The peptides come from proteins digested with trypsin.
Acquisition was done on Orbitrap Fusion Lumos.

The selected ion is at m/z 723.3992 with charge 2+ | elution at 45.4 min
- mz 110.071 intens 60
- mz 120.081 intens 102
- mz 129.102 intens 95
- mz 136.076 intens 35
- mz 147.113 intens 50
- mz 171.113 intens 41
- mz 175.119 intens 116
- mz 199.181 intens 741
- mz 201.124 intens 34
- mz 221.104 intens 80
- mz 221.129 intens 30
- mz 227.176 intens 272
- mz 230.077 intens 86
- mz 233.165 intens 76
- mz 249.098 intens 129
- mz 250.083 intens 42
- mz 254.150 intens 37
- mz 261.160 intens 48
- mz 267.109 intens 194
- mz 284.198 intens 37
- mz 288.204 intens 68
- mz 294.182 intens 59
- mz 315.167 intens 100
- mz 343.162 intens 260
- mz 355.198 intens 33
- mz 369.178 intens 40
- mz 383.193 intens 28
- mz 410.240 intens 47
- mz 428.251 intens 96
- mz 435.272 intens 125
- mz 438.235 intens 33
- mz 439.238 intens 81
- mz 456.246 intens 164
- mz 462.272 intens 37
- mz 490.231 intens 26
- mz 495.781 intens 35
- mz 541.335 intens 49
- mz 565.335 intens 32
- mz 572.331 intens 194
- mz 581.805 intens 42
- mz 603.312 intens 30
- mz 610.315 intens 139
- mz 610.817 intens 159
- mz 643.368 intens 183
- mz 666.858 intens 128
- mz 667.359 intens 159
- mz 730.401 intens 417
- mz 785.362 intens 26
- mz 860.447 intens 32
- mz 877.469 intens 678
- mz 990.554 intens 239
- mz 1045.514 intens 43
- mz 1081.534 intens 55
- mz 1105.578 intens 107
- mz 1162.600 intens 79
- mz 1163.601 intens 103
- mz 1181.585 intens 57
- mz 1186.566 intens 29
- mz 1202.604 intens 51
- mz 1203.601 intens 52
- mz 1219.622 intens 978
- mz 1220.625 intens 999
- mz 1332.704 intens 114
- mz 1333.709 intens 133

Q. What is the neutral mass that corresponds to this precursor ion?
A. Computed: 1444.784 Da. Method: (m/z − 1.00728) × 2.

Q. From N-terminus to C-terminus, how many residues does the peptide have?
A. It contains 13 residues.

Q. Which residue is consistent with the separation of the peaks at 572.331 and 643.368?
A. The peaks are 71.037 apart, matching alanine (A) with residue mass 71.037.

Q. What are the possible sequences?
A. ILGGDIFSAHFLR
ID confidence: 99%
Could also be: none close

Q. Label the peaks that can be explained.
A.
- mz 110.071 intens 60 H immonium
- mz 120.081 intens 102 F immonium
- mz 129.102 intens 95 n/a
- mz 136.076 intens 35 n/a
- mz 147.113 intens 50 n/a
- mz 171.113 intens 41 internal LG
- mz 175.119 intens 116 y1
- mz 199.181 intens 741 a2
- mz 201.124 intens 34 n/a
- mz 221.104 intens 80 n/a
- mz 221.129 intens 30 n/a
- mz 227.176 intens 272 b2
- mz 230.077 intens 86 internal GGD
- mz 233.165 intens 76 internal IF-CO
- mz 249.098 intens 129 n/a
- mz 250.083 intens 42 n/a
- mz 254.150 intens 37 n/a
- mz 261.160 intens 48 internal IF
- mz 267.109 intens 194 n/a
- mz 284.198 intens 37 b3
- mz 288.204 intens 68 y2
- mz 294.182 intens 59 n/a
- mz 315.167 intens 100 n/a
- mz 343.162 intens 260 internal LGGD
- mz 355.198 intens 33 n/a
- mz 369.178 intens 40 n/a
- mz 383.193 intens 28 n/a
- mz 410.240 intens 47 n/a
- mz 428.251 intens 96 a5
- mz 435.272 intens 125 y3
- mz 438.235 intens 33 b5-H2O
- mz 439.238 intens 81 y7(2+)
- mz 456.246 intens 164 b5
- mz 462.272 intens 37 n/a
- mz 490.231 intens 26 n/a
- mz 495.781 intens 35 y8(2+)
- mz 541.335 intens 49 n/a
- mz 565.335 intens 32 n/a
- mz 572.331 intens 194 y4
- mz 581.805 intens 42 y10(2+)
- mz 603.312 intens 30 n/a
- mz 610.315 intens 139 y11(2+)
- mz 610.817 intens 159 y11(2+) M+1
- mz 643.368 intens 183 y5
- mz 666.858 intens 128 y12(2+)
- mz 667.359 intens 159 y12(2+) M+1
- mz 730.401 intens 417 y6
- mz 785.362 intens 26 n/a
- mz 860.447 intens 32 y7-NH3
- mz 877.469 intens 678 y7
- mz 990.554 intens 239 y8
- mz 1045.514 intens 43 n/a
- mz 1081.534 intens 55 n/a
- mz 1105.578 intens 107 y9
- mz 1162.600 intens 79 y10
- mz 1163.601 intens 103 y10 M+1
- mz 1181.585 intens 57 n/a
- mz 1186.566 intens 29 n/a
- mz 1202.604 intens 51 y11-NH3
- mz 1203.601 intens 52 y11-NH3 M+1
- mz 1219.622 intens 978 y11
- mz 1220.625 intens 999 y11 M+1
- mz 1332.704 intens 114 y12
- mz 1333.709 intens 133 y12 M+1

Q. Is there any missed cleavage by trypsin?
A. There are none.

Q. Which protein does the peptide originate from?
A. Uncharacterized protein (CUC04_05780, A0A2A6EMJ2), residues 123 to 135; the same sequence is also encoded elsewhere (other genes: 13).